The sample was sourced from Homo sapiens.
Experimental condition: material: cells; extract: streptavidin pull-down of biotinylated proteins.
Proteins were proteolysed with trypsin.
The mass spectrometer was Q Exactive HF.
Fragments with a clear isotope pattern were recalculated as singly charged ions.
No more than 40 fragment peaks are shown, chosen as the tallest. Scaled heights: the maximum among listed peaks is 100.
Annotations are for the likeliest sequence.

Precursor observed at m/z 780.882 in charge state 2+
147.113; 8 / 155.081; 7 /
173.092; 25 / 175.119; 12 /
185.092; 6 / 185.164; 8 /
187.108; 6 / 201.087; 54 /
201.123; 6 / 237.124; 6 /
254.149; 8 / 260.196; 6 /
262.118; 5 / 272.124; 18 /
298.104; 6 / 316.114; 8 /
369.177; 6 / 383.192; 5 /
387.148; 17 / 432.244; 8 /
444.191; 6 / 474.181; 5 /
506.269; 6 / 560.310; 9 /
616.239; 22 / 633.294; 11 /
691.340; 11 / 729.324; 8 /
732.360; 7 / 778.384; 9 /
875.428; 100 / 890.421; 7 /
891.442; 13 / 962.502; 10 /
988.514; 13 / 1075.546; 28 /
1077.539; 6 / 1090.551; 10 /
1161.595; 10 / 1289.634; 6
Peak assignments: 147.113 (y1), 260.196 (y2), 432.244 (y4), 560.310 (y5), 691.340 (y6), 778.384 (y7), 875.428 (y8), 988.514 (y9), 1075.546 (y10), 1289.634 (y12), 201.087 (b2), 272.124 (b3), 387.148 (b4), 173.092 (a2), 185.092 (internal PS), 187.108 (internal VS), 201.123 (internal SL), 298.104 (internal EAD-H2O), 316.114 (internal EAD), 444.191 (internal PSMQ), 616.239 (internal PSMQGD)
Sequence: AEADVSLPSMQGDLK (prob. 0.99)
Calculated mass: 1559.7501 Da
Backbone bonds with an ion: 12 of 14
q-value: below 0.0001
Protein match: Protein AHNAK2 (AHNAK2, Q8IVF2)
Protein positions: 3338-3352
Taxon: Homo sapiens
Measured neutral mass: 1559.749 Da
Residues the ladder does not order: A1-E2, G12-D13